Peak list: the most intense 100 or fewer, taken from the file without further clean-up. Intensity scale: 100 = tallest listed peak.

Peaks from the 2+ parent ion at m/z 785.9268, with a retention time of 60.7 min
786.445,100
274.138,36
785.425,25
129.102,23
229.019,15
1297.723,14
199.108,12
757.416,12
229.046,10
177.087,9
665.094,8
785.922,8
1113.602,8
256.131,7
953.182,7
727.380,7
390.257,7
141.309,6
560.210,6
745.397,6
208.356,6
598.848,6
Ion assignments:
177.087 y(2)
274.138 y(3)
745.397 b(7)
1113.602 b(11)
1297.723 b(13)
256.131 y(3)-H2O
727.380 b(7)-H2O
199.108 int(PT)
Potential peptides:
  KTVQSNSPISALAPTG (confidence 90%)
Modified residues: none; Monoisotopic mass: 1569.8362 Da; Explained intensity: 29%; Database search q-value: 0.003; Protein match: Vesicle-associated membrane protein-associated protein B/C (VAPB, O95292); Location: 200-215; Taxon: Homo sapiens; Order not fixed by the main ion series: K1-S7, P8-A11, L12-A13, T15-G16

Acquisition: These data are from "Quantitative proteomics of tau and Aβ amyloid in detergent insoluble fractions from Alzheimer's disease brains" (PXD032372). Sample organism: Homo sapiens. 1% sarkosyl extraction of frontal cortex, 100,000g pellet, trypsin or Lys-N digestion, stable isotope labelled standards, label-free LC-MS/MS on Orbitrap. The protein sample was treated with Lys-N for digestion. The fragmentation method was HCD, and the measurements were made on Orbitrap Eclipse.